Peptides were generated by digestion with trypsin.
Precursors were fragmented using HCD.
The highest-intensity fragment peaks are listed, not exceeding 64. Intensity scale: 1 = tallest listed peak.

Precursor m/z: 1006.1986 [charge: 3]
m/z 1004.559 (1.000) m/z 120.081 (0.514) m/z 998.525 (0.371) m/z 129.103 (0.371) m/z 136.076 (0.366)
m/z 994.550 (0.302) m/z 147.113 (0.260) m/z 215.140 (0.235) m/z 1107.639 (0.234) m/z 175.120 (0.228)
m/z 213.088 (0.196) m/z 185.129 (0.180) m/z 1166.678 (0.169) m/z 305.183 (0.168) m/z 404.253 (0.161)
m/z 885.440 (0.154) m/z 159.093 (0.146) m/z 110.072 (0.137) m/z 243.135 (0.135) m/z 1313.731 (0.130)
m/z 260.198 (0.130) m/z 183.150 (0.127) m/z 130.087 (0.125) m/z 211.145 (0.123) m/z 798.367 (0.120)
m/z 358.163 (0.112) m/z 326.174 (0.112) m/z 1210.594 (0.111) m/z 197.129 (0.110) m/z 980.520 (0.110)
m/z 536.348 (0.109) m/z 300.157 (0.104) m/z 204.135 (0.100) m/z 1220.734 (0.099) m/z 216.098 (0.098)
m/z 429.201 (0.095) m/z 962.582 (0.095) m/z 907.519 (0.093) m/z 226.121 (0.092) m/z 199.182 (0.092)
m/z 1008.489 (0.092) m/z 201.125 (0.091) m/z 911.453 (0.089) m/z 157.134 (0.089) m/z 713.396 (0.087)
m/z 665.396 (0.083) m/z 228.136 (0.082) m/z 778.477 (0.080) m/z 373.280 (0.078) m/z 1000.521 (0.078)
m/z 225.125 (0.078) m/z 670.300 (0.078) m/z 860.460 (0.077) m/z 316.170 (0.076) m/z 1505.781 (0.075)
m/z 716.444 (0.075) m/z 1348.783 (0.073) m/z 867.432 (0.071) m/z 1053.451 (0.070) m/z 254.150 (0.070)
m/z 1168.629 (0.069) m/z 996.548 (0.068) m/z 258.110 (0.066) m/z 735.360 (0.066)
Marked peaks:
- y1, 147.113
- y2, 260.198
- y3, 373.280
- y4, 536.348
- y5, 665.396
- y6, 778.477
- y7, 907.519
- y8, 994.550
- y9, 1107.639
- y10, 1220.734
- y11, 1348.783
- b7, 885.440
- b8, 998.525
- b10, 1210.594
- y1-H2O, 129.103
- y1-NH3, 130.087
- b7-H2O, 867.432
- b8-H2O, 980.520
- p-NH3³⁺, 1000.521
- internal LPD, 326.174
- Imm-Y, 136.076
Candidate: KYETLSYLPDLSEEQLLSEIEYLLK
How sure: 90%
Molecular formula: C139H218N28O46
Precursor error: +5.3 ppm
Explained intensity: 36%
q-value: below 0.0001